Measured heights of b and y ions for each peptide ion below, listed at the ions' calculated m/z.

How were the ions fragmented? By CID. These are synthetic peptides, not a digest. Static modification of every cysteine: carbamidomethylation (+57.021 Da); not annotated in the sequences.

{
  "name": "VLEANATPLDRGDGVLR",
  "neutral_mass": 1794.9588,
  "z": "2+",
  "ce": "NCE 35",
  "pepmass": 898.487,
  "mz": [288.203, 342.202, 387.271, 413.239, 444.238, 444.293, 527.282, 549.307, 559.320, 590.820, 598.320, 616.341, 619.330, 635.349, 692.371, 699.367, 705.355, 727.889, 772.442, 792.410, 796.420, 811.431, 848.952, 887.469, 909.504, 1000.553, 1024.531, 1097.606, 1180.632, 1198.654, 1237.654, 1269.691, 1352.680, 1383.734, 1409.702, 1454.771, 1508.770, 1583.814, 1621.854, 1696.898],
  "relInt": [2, 3, 4, 2, 86, 86, 4, 8, 6, 3, 15, 20, 3, 5, 5, 13, 2, 59, 45, 24, 4, 7, 11, 18, 3, 3, 11, 4, 11, 2, 3, 2, 100, 1, 3, 1, 5, 1, 12, 1],
  "ann": ["y2", "b3", "y3", "b4", "y8^2", "y4", "b5", "y10^2", "y5", "b11^2", "b6", "y6", "b12^2", "y12^2", "y13^2", "b7", "b14^2", "y14^2", "y7", "y15^2", "b8", "b16^2", "y16^2", "y8", "b9", "y9", "b10", "y10", "b11", "y11", "b12", "y12", "b13", "y13", "b14", "y14", "b15", "y15", "b16", "y16"]
}

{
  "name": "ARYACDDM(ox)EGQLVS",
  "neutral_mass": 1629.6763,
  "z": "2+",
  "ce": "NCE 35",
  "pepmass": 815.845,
  "mz": [318.202, 391.209, 446.261, 462.246, 500.187, 503.282, 564.708, 593.219, 622.277, 632.325, 657.248, 713.790, 737.304, 763.324, 779.360, 780.327, 852.331, 894.387, 999.366, 1009.414, 1128.408, 1169.445, 1185.430, 1240.482, 1313.489, 1403.545, 1426.573],
  "relInt": [1, 1, 1, 1, 1, 1, 1, 1, 3, 1, 8, 52, 2, 100, 2, 2, 2, 1, 2, 1, 3, 1, 1, 1, 6, 1, 2],
  "ann": ["y3", "b3", "y4", "b4", "b8^2", "y5", "b9^2", "b10^2", "b5", "y6", "b11^2", "b12^2", "b6", "b13^2", "y7", "y13^2", "b7", "y8", "b8", "y9", "b9", "y10", "b10", "y11", "b11", "y12", "b12"]
}

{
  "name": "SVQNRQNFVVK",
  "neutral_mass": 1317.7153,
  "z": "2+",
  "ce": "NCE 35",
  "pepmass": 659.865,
  "mz": [187.108, 246.181, 315.166, 345.250, 357.188, 414.210, 429.209, 487.744, 492.318, 502.785, 537.278, 566.815, 585.310, 586.812, 606.361, 616.349, 713.369, 734.420, 827.412, 890.521, 974.480, 1004.564, 1073.549, 1132.622, 1172.617, 1231.691],
  "relInt": [1, 40, 2, 11, 1, 6, 5, 48, 9, 2, 26, 22, 11, 11, 7, 4, 10, 5, 18, 2, 33, 7, 100, 5, 71, 1],
  "ann": ["b2", "y2", "b3", "y3", "b6^2", "b7^2", "b4", "b8^2", "y4", "y8^2", "b9^2", "y9^2", "b5", "b10^2", "y5", "y10^2", "b6", "y6", "b7", "y7", "b8", "y8", "b9", "y9", "b10", "y10"]
}

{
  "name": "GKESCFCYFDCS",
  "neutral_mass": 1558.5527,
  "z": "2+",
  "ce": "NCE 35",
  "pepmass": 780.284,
  "mz": [266.081, 315.166, 355.152, 381.107, 402.198, 435.168, 516.699, 528.176, 562.229, 590.234, 647.747, 691.239, 709.297, 727.762, 751.773, 851.270, 869.328, 998.338, 1032.391, 1158.369, 1179.460, 1245.401, 1294.487, 1374.443, 1454.517],
  "relInt": [32, 3, 1, 28, 11, 1, 1, 41, 32, 5, 20, 71, 71, 88, 6, 60, 75, 34, 97, 9, 100, 6, 78, 10, 1],
  "ann": ["y2", "b3", "b6^2", "y3", "b4", "b7^2", "b8^2", "y4", "b5", "b9^2", "b10^2", "y5", "b6", "b11^2", "y11^2", "y6", "b7", "y7", "b8", "y8", "b9", "y9", "b10", "y10", "b11"]
}

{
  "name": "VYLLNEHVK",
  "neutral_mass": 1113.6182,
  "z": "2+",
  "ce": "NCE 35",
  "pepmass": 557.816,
  "mz": [246.181, 263.139, 370.208, 376.223, 383.240, 426.751, 484.764, 489.307, 508.282, 512.283, 603.350, 626.326, 732.393, 739.410, 852.494, 869.452, 968.520, 1015.557],
  "relInt": [4, 36, 1, 27, 6, 41, 1, 6, 27, 10, 2, 37, 2, 55, 100, 9, 20, 5],
  "ann": ["y2", "b2", "y6^2", "b3", "y3", "y7^2", "b8^2", "b4", "y8^2", "y4", "b5", "y5", "b6", "y6", "y7", "b7", "b8", "y8"]
}

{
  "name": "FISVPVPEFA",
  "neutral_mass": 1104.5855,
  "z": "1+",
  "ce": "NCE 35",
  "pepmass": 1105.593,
  "mz": [348.192, 447.260, 463.219, 544.313, 643.381, 659.340, 740.434, 758.408, 845.440, 869.477, 1016.545],
  "relInt": [1, 2, 48, 2, 10, 100, 1, 5, 7, 5, 13],
  "ann": ["b3", "b4", "y4", "b5", "b6", "y6", "b7", "y7", "y8", "b8", "b9"]
}